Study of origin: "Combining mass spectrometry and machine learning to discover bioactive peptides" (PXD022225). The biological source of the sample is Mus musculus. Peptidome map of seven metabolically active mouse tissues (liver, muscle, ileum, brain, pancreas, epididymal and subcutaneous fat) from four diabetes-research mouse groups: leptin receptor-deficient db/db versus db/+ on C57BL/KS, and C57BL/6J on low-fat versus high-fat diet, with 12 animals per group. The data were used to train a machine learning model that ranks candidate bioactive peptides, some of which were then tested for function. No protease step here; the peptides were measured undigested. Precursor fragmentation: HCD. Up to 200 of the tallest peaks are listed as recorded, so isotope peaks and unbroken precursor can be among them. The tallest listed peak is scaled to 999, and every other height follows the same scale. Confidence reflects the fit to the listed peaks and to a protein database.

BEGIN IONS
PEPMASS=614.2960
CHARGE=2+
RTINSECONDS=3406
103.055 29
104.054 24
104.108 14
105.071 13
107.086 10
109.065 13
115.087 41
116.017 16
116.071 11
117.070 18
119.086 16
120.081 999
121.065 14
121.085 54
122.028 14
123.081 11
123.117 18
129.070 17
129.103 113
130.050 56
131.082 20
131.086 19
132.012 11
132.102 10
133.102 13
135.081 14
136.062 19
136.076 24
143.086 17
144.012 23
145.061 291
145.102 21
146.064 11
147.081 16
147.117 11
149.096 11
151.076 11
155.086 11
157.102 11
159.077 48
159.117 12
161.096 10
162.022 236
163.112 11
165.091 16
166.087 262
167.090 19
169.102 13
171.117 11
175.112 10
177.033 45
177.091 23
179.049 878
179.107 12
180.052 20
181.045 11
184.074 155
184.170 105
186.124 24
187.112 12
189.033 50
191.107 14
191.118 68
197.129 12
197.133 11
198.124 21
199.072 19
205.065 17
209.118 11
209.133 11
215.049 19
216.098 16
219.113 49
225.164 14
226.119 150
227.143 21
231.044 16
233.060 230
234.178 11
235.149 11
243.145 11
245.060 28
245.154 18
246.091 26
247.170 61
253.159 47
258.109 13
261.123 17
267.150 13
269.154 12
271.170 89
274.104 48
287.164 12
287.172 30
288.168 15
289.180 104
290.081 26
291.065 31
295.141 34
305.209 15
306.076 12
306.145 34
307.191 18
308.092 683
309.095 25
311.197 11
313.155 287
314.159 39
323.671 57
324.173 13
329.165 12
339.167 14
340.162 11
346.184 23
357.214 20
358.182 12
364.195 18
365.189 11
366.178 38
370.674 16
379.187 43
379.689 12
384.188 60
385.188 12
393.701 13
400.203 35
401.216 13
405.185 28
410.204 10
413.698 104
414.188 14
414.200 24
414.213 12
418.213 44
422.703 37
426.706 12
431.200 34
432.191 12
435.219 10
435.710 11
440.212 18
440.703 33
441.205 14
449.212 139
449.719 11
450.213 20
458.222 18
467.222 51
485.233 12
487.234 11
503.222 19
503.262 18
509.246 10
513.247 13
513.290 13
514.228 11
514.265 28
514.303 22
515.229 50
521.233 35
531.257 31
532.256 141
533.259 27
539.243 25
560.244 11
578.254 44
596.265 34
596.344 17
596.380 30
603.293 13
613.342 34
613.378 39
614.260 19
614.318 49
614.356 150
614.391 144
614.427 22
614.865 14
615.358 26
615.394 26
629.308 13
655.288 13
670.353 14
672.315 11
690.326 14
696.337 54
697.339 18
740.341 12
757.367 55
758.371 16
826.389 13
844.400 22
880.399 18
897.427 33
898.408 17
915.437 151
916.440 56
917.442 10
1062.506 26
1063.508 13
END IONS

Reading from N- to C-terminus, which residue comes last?
Phenylalanine, written F.

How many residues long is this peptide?
A total of 11 residues.

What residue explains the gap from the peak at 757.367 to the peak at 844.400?
For a gap of 87.033, the match is serine (S), with residue mass 87.032.

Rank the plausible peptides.
TGKMNPQSAFF
Certainty: high, 99%
Not ruled out: nothing close

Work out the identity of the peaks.
immonium M (104.054), immonium F (120.081), immonium F isotope (121.085), a2 (131.082), b2 (159.077), y1 (166.087), y1 isotope (167.090), b3 (287.172), internal-SAF (306.145), y2 (313.155), y2 isotope (314.159), internal-NPQ (340.162), b7-17^2 (370.674), b7^2 (379.187), b7^2 isotope (379.689), y3 (384.188), y3 isotope (385.188), b4-18 (400.203), b8-18^2 (413.698), b8-17^2 (414.188), b8-18^2 isotope (414.200), b4 (418.213), b8^2 (422.703), b9^2 (458.222), b5-17 (515.229), internal-PQSAF (531.257), b5 (532.256), b5 isotope (533.259), b6 (629.308), y6 (696.337), y6 isotope (697.339), b7-17 (740.341), b7 (757.367), b7 isotope (758.371), b8-18 (826.389), b8 (844.400), b9-18 (897.427), b9-17 (898.408), b9 (915.437), b9 isotope (916.440), b9 2nd isotope (917.442), b10 (1062.506), b10 isotope (1063.508)